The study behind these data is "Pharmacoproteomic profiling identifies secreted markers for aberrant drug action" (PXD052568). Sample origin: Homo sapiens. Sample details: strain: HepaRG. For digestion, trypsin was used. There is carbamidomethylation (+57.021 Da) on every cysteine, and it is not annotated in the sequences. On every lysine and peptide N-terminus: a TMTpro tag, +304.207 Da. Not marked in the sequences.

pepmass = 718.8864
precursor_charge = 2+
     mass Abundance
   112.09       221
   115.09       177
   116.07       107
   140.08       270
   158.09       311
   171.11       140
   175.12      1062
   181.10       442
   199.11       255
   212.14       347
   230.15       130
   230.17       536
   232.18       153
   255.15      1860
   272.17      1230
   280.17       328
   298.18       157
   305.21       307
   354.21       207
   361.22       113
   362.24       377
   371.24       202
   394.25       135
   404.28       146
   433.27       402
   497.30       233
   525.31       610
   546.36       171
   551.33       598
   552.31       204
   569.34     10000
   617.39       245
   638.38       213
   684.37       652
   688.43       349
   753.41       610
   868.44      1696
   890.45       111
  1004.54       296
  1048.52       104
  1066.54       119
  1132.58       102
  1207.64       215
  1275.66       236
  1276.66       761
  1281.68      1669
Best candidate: GYLDDPTVPR
Estimated confidence: high, 99%
Lower-ranked matches: none
PTMs: only the fixed ones; Chemical formula: C58[13C]7H102N14[15N]2O20; Error: -3.4 ppm; Explained intensity: 75%; Bond coverage: 7 of 9; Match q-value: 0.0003; Protein's organism: Homo sapiens; Neutral mass: 1435.758 Da; Order taken from the database: Y2-L3, P6-T7
Interpreted peaks: 175.12 is y1+, 272.17 is y2+, 371.24 is y3+, 569.34 is y5+, 684.37 is y6+, 362.24 is b1+, 638.38 is b3+, 753.41 is b4+, 868.44 is b5+, 1066.54 is b7+, 158.09 is y1-NH3+, 255.15 is y2-NH3+, 354.21 is y3-NH3+, 551.33 is y5-H2O+, 552.31 is y5-NH3+, 1048.52 is b7-H2O+, 497.30 is a2+, 171.11 is internal-PT-CO, 181.10 is internal-PT-H2O, 199.11 is internal-PT, 280.17 is internal-PTV-H2O, 298.18 is internal-PTV, 112.09 is Imm-R-NH3, 305.21 is intact tag